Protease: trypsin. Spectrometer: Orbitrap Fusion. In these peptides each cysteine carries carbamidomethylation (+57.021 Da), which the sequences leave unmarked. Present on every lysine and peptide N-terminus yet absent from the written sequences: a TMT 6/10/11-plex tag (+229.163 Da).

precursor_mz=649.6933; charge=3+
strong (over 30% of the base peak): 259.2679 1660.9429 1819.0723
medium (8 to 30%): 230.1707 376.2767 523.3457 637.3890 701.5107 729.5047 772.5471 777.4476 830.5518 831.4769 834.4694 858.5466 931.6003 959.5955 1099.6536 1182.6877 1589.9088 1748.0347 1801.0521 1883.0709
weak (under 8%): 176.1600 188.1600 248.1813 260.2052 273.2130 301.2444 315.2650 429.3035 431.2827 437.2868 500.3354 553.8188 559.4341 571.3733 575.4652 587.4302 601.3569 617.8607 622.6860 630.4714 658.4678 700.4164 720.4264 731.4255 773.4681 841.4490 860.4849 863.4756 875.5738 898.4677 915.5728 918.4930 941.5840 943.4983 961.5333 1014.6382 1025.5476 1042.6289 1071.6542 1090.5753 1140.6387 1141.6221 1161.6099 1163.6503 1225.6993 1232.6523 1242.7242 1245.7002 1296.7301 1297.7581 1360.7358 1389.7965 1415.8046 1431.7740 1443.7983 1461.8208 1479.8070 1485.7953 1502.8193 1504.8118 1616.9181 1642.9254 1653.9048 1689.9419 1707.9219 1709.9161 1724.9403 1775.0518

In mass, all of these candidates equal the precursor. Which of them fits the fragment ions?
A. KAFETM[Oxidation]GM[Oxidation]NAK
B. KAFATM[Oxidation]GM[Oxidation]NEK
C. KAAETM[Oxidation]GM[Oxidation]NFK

C, which is KAAETM[Oxidation]GM[Oxidation]NFK.

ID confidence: very high
Ions assigned:
whole tag	230.17
y1	376.28
y2	523.35
b6²⁺	553.82
a1	559.43
b1	587.43
a2	630.47
y3	637.39
b2	658.47
a3	701.51
y4-CH4SO	720.43
b3	729.50
y5-CH4SO	777.45
a4	830.55
y5	841.45
b4	858.55
a5	931.60
b5-H2O	941.58
b5	959.60
b6-CH4SO	1042.63
b7-CH4SO	1099.65
b7	1163.65
b9-CH4SO	1360.74